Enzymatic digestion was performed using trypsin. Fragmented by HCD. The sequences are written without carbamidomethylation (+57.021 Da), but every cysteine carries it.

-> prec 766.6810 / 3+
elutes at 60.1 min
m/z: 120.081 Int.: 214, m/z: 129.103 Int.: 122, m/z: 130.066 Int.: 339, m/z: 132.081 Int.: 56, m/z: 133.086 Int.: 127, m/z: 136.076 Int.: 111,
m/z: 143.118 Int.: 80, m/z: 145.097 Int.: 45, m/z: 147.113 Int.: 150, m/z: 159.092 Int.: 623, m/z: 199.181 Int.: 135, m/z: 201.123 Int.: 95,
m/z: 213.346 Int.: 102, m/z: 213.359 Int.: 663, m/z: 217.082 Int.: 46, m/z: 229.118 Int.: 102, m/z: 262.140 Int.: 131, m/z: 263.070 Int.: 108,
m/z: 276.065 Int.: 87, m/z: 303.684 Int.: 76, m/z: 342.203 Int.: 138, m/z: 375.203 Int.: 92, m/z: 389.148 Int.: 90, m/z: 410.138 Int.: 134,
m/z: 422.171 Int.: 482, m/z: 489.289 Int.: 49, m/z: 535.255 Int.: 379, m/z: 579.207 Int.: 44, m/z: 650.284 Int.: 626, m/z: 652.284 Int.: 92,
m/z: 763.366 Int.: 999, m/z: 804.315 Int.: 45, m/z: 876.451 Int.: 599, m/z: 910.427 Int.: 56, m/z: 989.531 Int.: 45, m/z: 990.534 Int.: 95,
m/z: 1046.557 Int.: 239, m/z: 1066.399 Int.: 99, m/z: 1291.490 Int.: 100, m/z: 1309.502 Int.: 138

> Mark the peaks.
y1: 147.113
y2: 262.140
y3: 422.171
y4: 535.255
y5: 650.284
y6: 763.366
y7: 876.451
y8: 989.531
y9: 1046.557
b10: 1066.399
b12: 1309.502
y1-H2O: 129.103
b8-H2O: 804.315
b12-H2O: 1291.490
a2: 145.097
internal-LD-CO: 201.123
internal-SE: 217.082
internal-LD: 229.118
internal-CD: 276.065
internal-ILD: 342.203
internal-DIC: 389.148
imm W: 159.092

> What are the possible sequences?
ATSEM[Oxidation]NTAEDWGLILDICDK - 0.99

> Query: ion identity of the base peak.
m/z 763.366 is identified as y6, representing the last 6 residues (LDICDK), charge 1+.

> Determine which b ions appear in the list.
b10 and b12.